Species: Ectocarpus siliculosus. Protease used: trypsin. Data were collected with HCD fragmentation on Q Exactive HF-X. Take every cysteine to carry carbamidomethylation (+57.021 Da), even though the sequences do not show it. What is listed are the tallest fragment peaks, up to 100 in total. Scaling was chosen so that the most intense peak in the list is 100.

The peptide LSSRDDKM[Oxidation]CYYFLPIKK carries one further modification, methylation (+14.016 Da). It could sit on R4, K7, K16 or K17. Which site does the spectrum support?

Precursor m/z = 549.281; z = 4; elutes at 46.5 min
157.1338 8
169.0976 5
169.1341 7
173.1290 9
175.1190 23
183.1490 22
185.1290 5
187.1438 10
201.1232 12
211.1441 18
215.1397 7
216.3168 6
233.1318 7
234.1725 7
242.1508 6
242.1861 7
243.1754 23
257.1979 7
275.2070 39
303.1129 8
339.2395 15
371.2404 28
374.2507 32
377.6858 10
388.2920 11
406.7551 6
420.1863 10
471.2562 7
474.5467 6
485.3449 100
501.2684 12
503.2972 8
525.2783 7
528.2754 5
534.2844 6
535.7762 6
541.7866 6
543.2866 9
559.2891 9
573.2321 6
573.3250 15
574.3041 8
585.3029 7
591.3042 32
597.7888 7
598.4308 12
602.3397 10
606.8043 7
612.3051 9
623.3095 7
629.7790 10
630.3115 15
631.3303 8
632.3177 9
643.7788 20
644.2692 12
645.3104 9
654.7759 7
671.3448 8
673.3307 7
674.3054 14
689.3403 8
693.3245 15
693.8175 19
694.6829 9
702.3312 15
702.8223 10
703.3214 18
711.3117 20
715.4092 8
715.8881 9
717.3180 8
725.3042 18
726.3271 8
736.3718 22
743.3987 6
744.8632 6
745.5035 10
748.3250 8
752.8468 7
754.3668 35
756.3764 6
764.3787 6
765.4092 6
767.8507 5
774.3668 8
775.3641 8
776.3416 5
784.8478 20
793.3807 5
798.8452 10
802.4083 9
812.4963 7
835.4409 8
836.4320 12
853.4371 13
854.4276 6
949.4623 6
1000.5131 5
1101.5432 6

Evidence: b5 at 559.2891 and b6 at 674.3054. Fits K7. Does not fit R4. The ions y4^2 at 243.1754, y2 at 275.2070 and y4 at 485.3449 fit K7 and not K16. The modification must be on K7, not on K17, to fit y4^2 at 243.1754, y2 at 275.2070 and y4 at 485.3449. The modification is on K7: LSSRDDK[Methyl]M[Oxidation]CYYFLPIKK.

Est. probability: 0.95
Fragment matches: 275.2070: y2 +KK; 388.2920: y3 +I; 485.3449: y4 +P; 243.1754: y4^2; 598.4308: y5 +L; 745.5035: y6 +F; 201.1232: b2 +LS; 559.2891: b5 +SRD; 674.3054: b6 +D; 643.7788: b10^2; 725.3042: b11^2 +Y; 798.8452: b12^2 +F; 257.1979: y2-H2O; 173.1290: a2; 339.2395: int PIK